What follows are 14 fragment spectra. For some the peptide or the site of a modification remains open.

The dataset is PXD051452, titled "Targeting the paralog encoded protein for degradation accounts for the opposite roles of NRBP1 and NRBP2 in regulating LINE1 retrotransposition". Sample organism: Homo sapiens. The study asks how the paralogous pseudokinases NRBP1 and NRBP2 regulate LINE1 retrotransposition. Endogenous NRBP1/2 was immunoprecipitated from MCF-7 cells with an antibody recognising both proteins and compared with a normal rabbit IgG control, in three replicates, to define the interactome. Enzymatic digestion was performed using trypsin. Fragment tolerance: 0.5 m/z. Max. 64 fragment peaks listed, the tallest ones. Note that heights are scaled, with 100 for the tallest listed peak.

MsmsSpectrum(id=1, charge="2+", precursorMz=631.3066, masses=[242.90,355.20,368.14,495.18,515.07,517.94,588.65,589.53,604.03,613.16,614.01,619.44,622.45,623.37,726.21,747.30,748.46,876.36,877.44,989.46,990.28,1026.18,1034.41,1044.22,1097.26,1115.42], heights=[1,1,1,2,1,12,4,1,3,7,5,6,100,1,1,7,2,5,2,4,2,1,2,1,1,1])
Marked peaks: 355.20 [y3 +HAK]; 517.94 [y4 +Y]; 619.44 [y5 +T]; 747.30 [y6 +Q]; 876.36 [y7 +E]; 989.46 [y8 +L]; 495.18 [y8^2]; 1115.42 [b9]; 368.14 [b3-H2O]; 622.45 [precursor-H2O^2]; 748.46 [y6 M+1]; 877.44 [y7 M+1]; 990.28 [y8 M+1]
Candidate: E(+14.02)ELEQTYHAK
Reliability: 0.45
Runners-up: EE(+14.02)LEQTYHAK (confidence 0.45)

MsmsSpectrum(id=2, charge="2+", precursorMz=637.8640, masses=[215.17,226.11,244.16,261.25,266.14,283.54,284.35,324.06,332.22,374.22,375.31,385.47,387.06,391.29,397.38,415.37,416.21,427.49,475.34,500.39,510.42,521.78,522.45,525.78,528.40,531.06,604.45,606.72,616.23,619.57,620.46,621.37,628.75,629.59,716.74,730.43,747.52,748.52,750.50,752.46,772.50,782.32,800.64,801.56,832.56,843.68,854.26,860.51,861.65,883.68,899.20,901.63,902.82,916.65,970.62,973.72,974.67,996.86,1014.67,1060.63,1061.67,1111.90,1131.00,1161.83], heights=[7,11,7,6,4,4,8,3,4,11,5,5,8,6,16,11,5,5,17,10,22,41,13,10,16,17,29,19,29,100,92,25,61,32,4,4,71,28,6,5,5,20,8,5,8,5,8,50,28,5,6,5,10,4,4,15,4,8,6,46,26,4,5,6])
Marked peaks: 261.25 [y2 +NK]; 374.22 [y3 +L]; 475.34 [y4 +T]; 604.45 [y5 +E]; 747.52 [y6 +E(+14.02)]; 860.51 [y7 +L]; 973.72 [y8 +L]; 1060.63 [y9 +S]; 531.06 [y9^2]; 1161.83 [y10 +T]; 215.17 [b2 +LT]; 415.37 [b4 +SL]; 528.40 [b5 +L]; 800.64 [b7 +E(+14.02)E]; 901.63 [b8 +T]; 1014.67 [b9 +L]; 244.16 [y2-NH3]; 730.43 [y6-NH3]; 284.35 [b3-H2O]; 397.38 [b4-H2O]; 510.42 [b5-H2O]; 782.32 [b7-H2O]; 883.68 [b8-H2O]; 500.39 [a5]; 772.50 [a7]; 628.75 [precursor-H2O^2]; 748.52 [y6 M+1]; 801.56 [b7 M+1]; 861.65 [y7 M+1]; 974.67 [y8 M+1]; 1061.67 [y9 M+1]
Candidate: LTSLLE(+14.02)ETLNK
Reliability: 0.85
Mass error: +0.4 ppm
Explained intensity: 53%
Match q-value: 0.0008

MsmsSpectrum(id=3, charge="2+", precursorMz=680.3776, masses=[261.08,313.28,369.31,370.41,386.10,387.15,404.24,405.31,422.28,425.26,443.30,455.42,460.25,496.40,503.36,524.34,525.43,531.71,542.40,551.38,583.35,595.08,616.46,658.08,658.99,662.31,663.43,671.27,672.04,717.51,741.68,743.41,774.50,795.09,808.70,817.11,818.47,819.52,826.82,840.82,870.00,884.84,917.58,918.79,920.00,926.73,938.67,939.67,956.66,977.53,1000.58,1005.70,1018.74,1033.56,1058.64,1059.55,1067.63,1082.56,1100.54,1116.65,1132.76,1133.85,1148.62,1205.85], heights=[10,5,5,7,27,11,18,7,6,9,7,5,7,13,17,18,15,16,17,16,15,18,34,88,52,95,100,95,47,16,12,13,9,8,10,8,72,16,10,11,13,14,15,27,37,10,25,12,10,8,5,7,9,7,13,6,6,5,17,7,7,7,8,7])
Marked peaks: 261.08 [y2 +NK]; 404.24 [y3 +E(+14.02)]; 503.36 [y4 +V]; 616.46 [y5 +L]; 717.51 [y6 +T]; 818.47 [y7 +T]; 917.58 [y8 +V]; 1018.74 [y9 +T]; 1132.76 [y10 +N]; 443.30 [b5]; 542.40 [b6 +V]; 956.66 [b10]; 1000.58 [y9-H2O]; 425.26 [b5-H2O]; 524.34 [b6-H2O]; 938.67 [b10-H2O]; 1082.56 [b11-NH3]; 671.27 [precursor-H2O^2]; 819.52 [y7 M+1]; 939.67 [b10-H2O M+1]
Candidate: AGVNTVTTLVE(+14.02)NK
Reliability: 0.90
Mass error: +0.1 ppm
Explained intensity: 33%
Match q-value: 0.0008

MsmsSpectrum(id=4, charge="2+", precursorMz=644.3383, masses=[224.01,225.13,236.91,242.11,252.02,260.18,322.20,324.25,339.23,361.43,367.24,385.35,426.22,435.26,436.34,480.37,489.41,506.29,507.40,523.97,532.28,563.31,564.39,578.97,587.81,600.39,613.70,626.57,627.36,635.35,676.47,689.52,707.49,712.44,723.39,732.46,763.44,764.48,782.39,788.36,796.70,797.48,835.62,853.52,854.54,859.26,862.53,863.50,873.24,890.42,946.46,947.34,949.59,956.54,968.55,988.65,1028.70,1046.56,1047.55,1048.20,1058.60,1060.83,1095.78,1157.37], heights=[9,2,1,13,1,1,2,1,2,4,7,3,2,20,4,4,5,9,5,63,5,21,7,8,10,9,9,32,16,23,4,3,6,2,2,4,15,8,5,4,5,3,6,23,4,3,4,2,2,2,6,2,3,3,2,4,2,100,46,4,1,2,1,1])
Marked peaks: 435.26 [y3 +PYR]; 506.29 [y4 +A]; 563.31 [y5 +G]; 676.47 [y6 +L]; 763.44 [y7 +S]; 862.53 [y8 +V]; 949.59 [y9 +S]; 1046.56 [y10 +P]; 523.97 [y10^2]; 587.81 [y11^2 +Q]; 242.11 [b2 +(+42.01)-AQ]; 339.23 [b3 +P]; 426.22 [b4 +S]; 782.39 [b8]; 853.52 [b9 +A]; 578.97 [y11-H2O^2]; 224.01 [b2-H2O]; 322.20 [b3-NH3]; 707.49 [b7-H2O]; 635.35 [precursor-H2O^2]; 436.34 [y3 M+1]; 564.39 [y5 M+1]; 764.48 [y7 M+1]; 854.54 [b9 M+1]; 863.50 [y8 M+1]; 1047.55 [y10 M+1]
Candidate: (+42.01)-AQPSVSLGAPYR
Reliability: 0.80

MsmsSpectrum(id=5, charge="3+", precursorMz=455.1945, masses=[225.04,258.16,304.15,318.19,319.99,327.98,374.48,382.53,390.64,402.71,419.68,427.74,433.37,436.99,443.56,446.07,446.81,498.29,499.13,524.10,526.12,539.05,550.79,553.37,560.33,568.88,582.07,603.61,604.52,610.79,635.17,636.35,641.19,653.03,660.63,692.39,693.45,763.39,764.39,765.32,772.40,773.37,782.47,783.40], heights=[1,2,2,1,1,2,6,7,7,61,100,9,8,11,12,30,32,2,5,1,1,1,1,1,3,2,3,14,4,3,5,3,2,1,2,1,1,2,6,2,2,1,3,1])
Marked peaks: -
Candidate: no confident match

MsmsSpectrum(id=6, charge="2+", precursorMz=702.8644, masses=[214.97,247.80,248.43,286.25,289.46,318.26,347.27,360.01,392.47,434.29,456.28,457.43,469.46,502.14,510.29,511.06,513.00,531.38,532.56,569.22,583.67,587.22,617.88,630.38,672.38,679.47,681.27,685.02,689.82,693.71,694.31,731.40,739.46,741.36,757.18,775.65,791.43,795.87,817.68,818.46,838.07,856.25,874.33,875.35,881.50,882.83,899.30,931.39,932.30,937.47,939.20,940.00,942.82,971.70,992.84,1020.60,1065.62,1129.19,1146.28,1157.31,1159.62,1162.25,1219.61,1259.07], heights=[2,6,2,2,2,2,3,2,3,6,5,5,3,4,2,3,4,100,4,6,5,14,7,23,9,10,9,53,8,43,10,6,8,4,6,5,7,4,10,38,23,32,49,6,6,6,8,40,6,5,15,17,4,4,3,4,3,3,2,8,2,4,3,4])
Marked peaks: -
Candidate: no reliable match

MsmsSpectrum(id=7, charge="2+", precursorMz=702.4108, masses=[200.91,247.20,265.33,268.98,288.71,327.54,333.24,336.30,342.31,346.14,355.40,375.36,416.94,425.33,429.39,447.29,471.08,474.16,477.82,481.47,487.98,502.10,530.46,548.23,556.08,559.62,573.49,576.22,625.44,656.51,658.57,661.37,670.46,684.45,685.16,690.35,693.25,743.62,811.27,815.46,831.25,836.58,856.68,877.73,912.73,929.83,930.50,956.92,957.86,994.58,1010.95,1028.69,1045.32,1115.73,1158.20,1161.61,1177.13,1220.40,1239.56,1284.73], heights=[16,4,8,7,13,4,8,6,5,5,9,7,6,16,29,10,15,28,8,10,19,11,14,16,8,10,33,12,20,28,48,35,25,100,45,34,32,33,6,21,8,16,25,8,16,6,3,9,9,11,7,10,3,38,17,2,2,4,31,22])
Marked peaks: 474.16 [y4]; 573.49 [y5 +V]; 743.62 [y7 +GL]; 856.68 [y8 +L]; 1028.69 [y10 +AT]; 1115.73 [y11 +S]; 447.29 [b4]; 548.23 [b5 +T]; 661.37 [b6 +L]; 831.25 [b8 +GL]; 930.50 [b9 +V]; 342.31 [y3-NH3]; 530.46 [b5-H2O]; 693.25 [precursor-H2O^2]
Candidate: (+42.01)-VFSATLGLVDIVK
Reliability: 0.85
Mass error: -0.1 ppm
Explained intensity: 29%
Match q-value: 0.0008

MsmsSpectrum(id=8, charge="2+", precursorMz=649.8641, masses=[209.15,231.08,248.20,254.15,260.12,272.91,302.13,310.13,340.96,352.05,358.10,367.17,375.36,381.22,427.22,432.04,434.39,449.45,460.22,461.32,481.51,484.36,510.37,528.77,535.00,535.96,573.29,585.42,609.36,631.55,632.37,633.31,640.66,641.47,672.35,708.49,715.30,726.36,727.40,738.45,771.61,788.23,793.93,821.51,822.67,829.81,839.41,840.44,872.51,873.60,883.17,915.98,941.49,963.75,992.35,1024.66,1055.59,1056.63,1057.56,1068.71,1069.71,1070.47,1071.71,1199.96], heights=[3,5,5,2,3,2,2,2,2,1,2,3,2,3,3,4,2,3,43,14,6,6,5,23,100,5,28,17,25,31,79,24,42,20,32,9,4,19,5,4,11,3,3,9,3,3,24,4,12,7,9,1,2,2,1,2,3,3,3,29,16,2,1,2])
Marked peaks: 248.20 [y2 +TK]; 460.22 [y4 +PD]; 573.29 [y5 +L]; 672.35 [y6 +V]; 771.61 [y7 +V]; 872.51 [y8 +T]; 1068.71 [y10 +PV]; 535.00 [y10^2]; 585.42 [y11^2 +T]; 427.22 [b4]; 726.36 [b7 +TVV]; 839.41 [b8 +L]; 310.13 [b3-H2O]; 510.37 [b5-H2O]; 609.36 [b6-H2O]; 708.49 [b7-H2O]; 821.51 [b8-H2O]; 640.66 [precursor-H2O^2]; 461.32 [y4 M+1]; 727.40 [b7 M+1]; 822.67 [b8-H2O M+1]; 840.44 [b8 M+1]; 873.60 [y8 M+1]; 1069.71 [y10 M+1]
Candidate: (+42.01)-STPVTVVLPDTK
Reliability: 0.85
Mass error: +0.5 ppm
Explained intensity: 62%
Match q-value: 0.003

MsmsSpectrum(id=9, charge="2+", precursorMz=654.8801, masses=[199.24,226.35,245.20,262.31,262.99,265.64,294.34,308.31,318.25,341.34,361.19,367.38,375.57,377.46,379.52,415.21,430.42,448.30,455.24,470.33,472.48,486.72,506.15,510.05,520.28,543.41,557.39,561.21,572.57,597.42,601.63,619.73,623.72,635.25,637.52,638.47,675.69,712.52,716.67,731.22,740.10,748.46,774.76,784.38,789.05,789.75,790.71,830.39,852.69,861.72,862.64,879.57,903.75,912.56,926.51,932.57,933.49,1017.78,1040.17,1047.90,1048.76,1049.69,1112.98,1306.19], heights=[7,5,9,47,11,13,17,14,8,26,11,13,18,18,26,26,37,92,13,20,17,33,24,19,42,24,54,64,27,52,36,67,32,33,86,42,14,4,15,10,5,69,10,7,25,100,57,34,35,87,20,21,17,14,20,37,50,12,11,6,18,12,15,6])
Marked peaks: 262.31 [y2 +SR]; 448.30 [y4 +AD]; 561.21 [y5 +L]; 789.75 [y7 +DI]; 294.34 [b3 +(+26.02)-LGP]; 520.28 [b5 +LL]; 635.25 [b6 +D]; 748.46 [b7 +I]; 861.72 [b8 +L]; 932.57 [b9 +A]; 1047.90 [b10 +D]; 245.20 [y2-NH3]; 543.41 [y5-H2O]; 790.71 [y7 M+1]; 862.64 [b8 M+1]
Candidate: (+26.02)-LGPLLDILADSR
Reliability: 0.85
Mass error: +0.6 ppm
Explained intensity: 39%
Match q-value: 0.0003

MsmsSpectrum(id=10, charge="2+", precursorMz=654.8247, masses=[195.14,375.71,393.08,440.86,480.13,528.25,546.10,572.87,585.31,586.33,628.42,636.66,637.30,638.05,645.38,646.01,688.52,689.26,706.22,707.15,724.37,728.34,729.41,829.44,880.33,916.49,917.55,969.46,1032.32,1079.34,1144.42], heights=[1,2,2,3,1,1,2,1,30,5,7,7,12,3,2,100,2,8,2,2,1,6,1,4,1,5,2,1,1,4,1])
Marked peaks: 585.31 [y5]; 728.34 [y6 +E(+14.02)]; 829.44 [y7 +T]; 916.49 [y8 +S]; 480.13 [b4]; 724.37 [b6 +TE(+14.02)]; 706.22 [b6-H2O]; 707.15 [b6-NH3]; 646.01 [precursor-H2O^2]; 586.33 [y5 M+1]; 729.41 [y6 M+1]; 917.55 [y8 M+1]
Candidate: QTYSTE(+14.02)PNNLK
Reliability: 0.90
Mass error: -0.7 ppm
Explained intensity: 72%
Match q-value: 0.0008

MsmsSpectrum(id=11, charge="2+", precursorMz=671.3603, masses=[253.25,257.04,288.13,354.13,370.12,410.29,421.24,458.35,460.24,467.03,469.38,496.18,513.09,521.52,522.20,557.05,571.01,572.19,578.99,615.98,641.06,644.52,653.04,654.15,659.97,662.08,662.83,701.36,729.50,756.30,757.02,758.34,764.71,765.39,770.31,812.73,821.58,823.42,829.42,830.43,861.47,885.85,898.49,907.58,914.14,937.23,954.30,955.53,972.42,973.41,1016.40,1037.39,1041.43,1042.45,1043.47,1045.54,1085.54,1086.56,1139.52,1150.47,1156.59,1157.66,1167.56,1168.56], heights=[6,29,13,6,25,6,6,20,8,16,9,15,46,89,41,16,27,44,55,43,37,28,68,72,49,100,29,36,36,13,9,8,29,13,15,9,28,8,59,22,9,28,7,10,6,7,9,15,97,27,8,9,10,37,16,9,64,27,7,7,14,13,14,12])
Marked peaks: 288.13 [y2 +LR]; 458.35 [y4 +GL]; 572.19 [y5 +N]; 701.36 [y6 +E]; 829.42 [y7 +Q]; 972.42 [y8 +E(+14.02)]; 1085.54 [y9 +L]; 1156.59 [y10 +A]; 578.99 [y10^2]; 257.04 [b3 +NAA]; 370.12 [b4 +L]; 513.09 [b5 +E(+14.02)]; 770.31 [b7 +QE]; 1167.56 [b11]; 496.18 [b5-NH3]; 1037.39 [b10-NH3]; 1150.47 [b11-NH3]; 662.08 [precursor-H2O^2]; 830.43 [y7 M+1]; 973.41 [y8 M+1]; 1086.56 [y9 M+1]; 1168.56 [b11 M+1]
Candidate: NAALE(+14.02)QENGLLR
Reliability: 0.90
Mass error: +0.9 ppm
Explained intensity: 46%
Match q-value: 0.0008

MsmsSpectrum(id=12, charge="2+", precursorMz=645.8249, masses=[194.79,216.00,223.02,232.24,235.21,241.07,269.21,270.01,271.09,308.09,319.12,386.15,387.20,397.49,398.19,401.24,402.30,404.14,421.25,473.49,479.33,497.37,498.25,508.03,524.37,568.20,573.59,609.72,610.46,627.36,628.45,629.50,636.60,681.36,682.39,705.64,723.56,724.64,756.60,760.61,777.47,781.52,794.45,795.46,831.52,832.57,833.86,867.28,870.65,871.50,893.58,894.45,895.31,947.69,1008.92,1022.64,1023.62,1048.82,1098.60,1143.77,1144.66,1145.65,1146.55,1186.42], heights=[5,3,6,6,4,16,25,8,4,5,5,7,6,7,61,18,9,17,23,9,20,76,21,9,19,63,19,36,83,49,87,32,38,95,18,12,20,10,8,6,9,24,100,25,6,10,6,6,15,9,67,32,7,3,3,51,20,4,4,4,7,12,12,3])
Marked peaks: 421.25 [y3 +C(+57.02)NK]; 568.20 [y4 +M(+15.99)]; 681.36 [y5 +L]; 794.45 [y6 +L]; 893.58 [y7 +V]; 1022.64 [y8 +E]; 269.21 [b2 +(+26.02)-EL]; 398.19 [b3 +E]; 497.37 [b4 +V]; 610.46 [b5 +L]; 723.56 [b6 +L]; 870.65 [b7 +M(+15.99)]; 1144.66 [b9 +C(+57.02)N]; 404.14 [y3-NH3]; 777.47 [y6-NH3]; 479.33 [b4-H2O]; 241.07 [a2]; 636.60 [precursor-H2O^2]; 498.25 [b4 M+1]; 682.39 [y5 M+1]; 724.64 [b6 M+1]; 795.46 [y6 M+1]; 871.50 [b7 M+1]; 894.45 [y7 M+1]; 1023.62 [y8 M+1]
Candidate: (+26.02)-ELEVLLM(+15.99)C(+57.02)NK
Reliability: 0.90
Mass error: -0.5 ppm
Explained intensity: 66%
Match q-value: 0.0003

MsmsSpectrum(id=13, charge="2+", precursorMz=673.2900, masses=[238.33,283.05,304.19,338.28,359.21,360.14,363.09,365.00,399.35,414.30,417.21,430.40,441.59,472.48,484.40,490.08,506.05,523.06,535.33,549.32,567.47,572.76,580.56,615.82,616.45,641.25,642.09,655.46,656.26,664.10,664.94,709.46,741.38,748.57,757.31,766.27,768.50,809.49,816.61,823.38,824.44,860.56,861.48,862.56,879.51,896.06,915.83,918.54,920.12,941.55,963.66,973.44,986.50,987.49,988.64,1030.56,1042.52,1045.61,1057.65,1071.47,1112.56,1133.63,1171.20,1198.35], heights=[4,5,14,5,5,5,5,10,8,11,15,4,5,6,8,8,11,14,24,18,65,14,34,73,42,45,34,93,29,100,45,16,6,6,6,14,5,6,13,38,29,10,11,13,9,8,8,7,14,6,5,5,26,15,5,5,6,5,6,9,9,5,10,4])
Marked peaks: -
Candidate: unassigned

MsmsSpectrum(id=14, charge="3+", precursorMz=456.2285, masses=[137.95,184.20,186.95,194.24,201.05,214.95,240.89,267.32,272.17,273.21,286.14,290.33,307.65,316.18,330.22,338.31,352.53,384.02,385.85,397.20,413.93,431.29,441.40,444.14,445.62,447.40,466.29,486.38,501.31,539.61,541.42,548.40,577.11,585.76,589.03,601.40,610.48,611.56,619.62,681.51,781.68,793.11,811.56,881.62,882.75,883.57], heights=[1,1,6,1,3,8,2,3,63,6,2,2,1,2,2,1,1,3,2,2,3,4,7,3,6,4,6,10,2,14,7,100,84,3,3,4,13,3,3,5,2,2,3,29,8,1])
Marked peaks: 272.17 [y2 +PR]; 881.62 [y8]; 441.40 [y8^2]; 541.42 [y10^2 +EA]; 577.11 [y11^2 +A]; 214.95 [b2 +AE(+14.02)]; 286.14 [b3 +A]; 486.38 [b5 +EA]; 548.40 [b11^2]; 466.29 [y4-H2O]; 397.20 [b4-H2O]; 539.61 [b11-H2O^2]; 882.75 [y8 M+1]
Candidate: AE(+14.02)AEAGSPRPDPR
Reliability: 0.85
Mass error: -0.0 ppm
Explained intensity: 77%
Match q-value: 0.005